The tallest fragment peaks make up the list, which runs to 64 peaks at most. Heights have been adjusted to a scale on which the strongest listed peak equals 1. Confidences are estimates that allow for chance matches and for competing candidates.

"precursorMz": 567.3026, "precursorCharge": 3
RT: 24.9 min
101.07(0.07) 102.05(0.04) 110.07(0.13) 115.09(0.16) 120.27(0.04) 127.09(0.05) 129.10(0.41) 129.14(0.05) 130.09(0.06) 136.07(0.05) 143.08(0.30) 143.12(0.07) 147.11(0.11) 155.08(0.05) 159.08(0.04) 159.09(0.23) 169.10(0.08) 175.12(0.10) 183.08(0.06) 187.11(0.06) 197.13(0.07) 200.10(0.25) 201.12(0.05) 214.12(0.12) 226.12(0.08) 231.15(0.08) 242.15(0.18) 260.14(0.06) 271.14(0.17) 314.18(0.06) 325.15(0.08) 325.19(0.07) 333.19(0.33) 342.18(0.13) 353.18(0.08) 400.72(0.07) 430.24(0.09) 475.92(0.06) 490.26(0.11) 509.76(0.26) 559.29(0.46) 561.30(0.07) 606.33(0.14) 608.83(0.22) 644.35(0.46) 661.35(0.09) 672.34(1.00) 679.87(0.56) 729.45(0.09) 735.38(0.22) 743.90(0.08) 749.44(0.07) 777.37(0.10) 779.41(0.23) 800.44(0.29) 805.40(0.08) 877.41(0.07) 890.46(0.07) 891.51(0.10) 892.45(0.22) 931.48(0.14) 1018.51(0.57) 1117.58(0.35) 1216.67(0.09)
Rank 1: AAAQAAVVSMKPNQASR
Assignment confidence: 99%
Competing matches: -
Mods: none
Precursor mass error: +1.4 ppm
Intensity explained: 69%
Cleavages seen: 12 of 16
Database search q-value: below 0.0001
Protein: DEAD box protein 1 (TGME49_207430, S8FF75)
Residues: 70-86
Protein's organism: Toxoplasma gondii
Precursor neutral mass: 1698.886 Da
Explained peaks: Imm-Q = 101.07, a2 = 115.09, b2 = 143.08, internal-AS = 159.08, internal-VS-H2O = 169.10, y1 = 175.12, internal-VS = 187.11, internal-AQ = 200.10, b3 = 214.12, internal-AAV = 242.15, internal-MK = 260.14, internal-AAQ = 271.14, a4 = 314.18, b4-NH3 = 325.15, y3 = 333.19, b4 = 342.18, y7²⁺ = 400.72, y9²⁺ = 509.76, y10²⁺ = 559.29, precursor-H2O³⁺ = 561.30, y11²⁺ = 608.83, y12²⁺ = 644.35, y6 = 672.34, y13²⁺ = 679.87, y14-NH3²⁺ = 735.38, y14²⁺ = 743.90, y15²⁺ = 779.41, y7 = 800.44, y8 = 931.48, y9 = 1018.51, y10 = 1117.58

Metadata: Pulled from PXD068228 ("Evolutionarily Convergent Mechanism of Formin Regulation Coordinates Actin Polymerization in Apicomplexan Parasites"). Sample source (organism): Toxoplasma gondii ME49. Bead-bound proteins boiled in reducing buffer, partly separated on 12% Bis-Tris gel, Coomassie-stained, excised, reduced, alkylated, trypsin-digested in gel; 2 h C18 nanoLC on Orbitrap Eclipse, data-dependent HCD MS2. Sample details: strain: ME49; extract: in-gel tryptic digest. The protease here was trypsin. The mass spectrometer used for acquisition was Orbitrap Eclipse.